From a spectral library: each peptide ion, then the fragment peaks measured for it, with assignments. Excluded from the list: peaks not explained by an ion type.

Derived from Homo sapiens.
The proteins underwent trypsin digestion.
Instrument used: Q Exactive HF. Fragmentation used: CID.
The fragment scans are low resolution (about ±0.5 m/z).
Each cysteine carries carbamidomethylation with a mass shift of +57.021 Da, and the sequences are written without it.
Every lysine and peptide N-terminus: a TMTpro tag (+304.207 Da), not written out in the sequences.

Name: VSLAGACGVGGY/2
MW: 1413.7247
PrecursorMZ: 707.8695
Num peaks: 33
239.1 31 y_2
296.2 257 y_3
376.3 64 a_1
404.3 485 b_1
405.2 50 b_1 M+1
434.2 125 y_5-18
452.2 229 y_5
453.1 40 y_5 M+1
586.3 43 b_3-18
604.4 191 b_3
605.4 36 b_3 M+1
612.3 482 y_6
613.4 59 y_6 M+1
675.4 423 b_4
676.4 123 b_4 M+1
683.3 99 y_7
699.0 999 prec-18(2+)
732.4 139 b_5
740.2 319 y_8
741.2 54 y_8 M+1
803.5 654 b_6
804.4 90 b_6 M+1
811.3 153 y_9
812.5 33 y_9 M+1
924.4 49 y_10
963.5 469 b_7
964.5 130 b_7 M+1
1011.4 259 y_11
1012.4 90 y_11 M+1
1020.6 248 b_8
1119.6 740 b_9
1120.6 95 b_9 M+1
1176.6 35 b_10
Probability: 0.99

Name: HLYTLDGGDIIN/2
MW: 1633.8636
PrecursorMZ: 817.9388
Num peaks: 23
442.2 28 b_1
456.2 27 y_4-18
524.4 50 b_6(2+)
553.0 25 b_7(2+)
555.4 38 b_2
571.3 25 y_6-17
581.4 34 b_8(2+)
588.3 22 y_6
638.9 999 b_9(2+)
695.3 997 b_10(2+)
718.5 73 b_3
719.4 14 b_3 M+1
752.0 708 b_11(2+)
932.5 75 b_5
933.5 13 b_5 M+1
1047.6 122 b_6
1048.6 34 b_6 M+1
1080.5 22 y_10
1104.5 17 b_7
1161.6 19 b_8
1276.6 47 b_9
1389.7 59 b_10
1390.7 17 b_10 M+1
Probability: 0.99

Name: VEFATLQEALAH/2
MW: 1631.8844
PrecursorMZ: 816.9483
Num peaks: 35
340.2 85 y_3
376.3 77 a_1
404.3 177 b_1
411.2 126 y_4
533.3 131 b_2
534.4 56 b_2 M+1
540.3 86 y_5
652.4 62 a_3
668.3 57 y_6
680.4 226 b_3
751.5 343 b_4
752.7 68 b_4 M+1
781.3 166 y_7
808.1 805 prec-18(2+)
834.4 179 b_5-18
835.4 87 b_5-18 M+1
852.5 328 b_5
853.3 83 b_5 M+1
882.4 62 y_8
935.6 56 y_9-18
947.5 290 b_6-18
953.5 62 y_9
965.5 616 b_6
966.5 101 b_6 M+1
1093.6 236 b_7
1100.6 121 y_10
1222.6 304 b_8
1223.6 55 b_8 M+1
1229.6 128 y_11
1293.7 451 b_9
1294.6 122 b_9 M+1
1406.7 535 b_10
1407.8 246 b_10 M+1
1477.8 999 b_11
1478.8 305 b_11 M+1
Probability: 0.99